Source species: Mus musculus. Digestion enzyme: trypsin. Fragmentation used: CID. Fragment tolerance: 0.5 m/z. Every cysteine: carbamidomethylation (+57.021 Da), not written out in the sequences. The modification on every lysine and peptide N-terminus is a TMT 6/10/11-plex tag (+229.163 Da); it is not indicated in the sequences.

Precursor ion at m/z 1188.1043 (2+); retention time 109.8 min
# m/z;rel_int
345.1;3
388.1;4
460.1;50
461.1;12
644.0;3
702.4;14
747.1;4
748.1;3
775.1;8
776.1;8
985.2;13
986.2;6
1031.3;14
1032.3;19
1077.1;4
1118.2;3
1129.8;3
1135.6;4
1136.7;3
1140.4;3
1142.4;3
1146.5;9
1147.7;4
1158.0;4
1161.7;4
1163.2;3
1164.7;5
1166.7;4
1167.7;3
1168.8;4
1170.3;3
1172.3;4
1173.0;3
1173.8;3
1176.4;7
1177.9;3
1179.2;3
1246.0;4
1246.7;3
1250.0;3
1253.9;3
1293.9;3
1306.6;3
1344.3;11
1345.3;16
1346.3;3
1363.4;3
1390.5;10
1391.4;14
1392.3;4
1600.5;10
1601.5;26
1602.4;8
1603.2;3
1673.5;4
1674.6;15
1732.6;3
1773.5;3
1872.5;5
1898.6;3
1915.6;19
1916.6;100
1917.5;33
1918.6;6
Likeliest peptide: DDPSMPLPFDLTDVVSELR
Assignment confidence: very strong
Chemical formula: C102[13C]4H168N23[15N]O35S
Share of listed intensity explained: 34%
Backbone bonds with an ion: 8 of 18
Organism: Mus musculus
Measured neutral mass: 2374.194 Da
Residues whose order the peaks leave open: P3-S4, P6-L7, P8-F9, L11-D13, V14-R19
What each peak is:
b1	345.1
b2	460.1
b2 isotope	461.1
b4	644.0
y6	702.4
a5	747.1
b5	775.1
b7	985.2
b7 isotope	986.2
y9	1031.3
y10	1146.5
b10	1344.3
y12	1390.5
y14	1600.5
b13	1673.5
y17-NH3	1898.6
y17	1915.6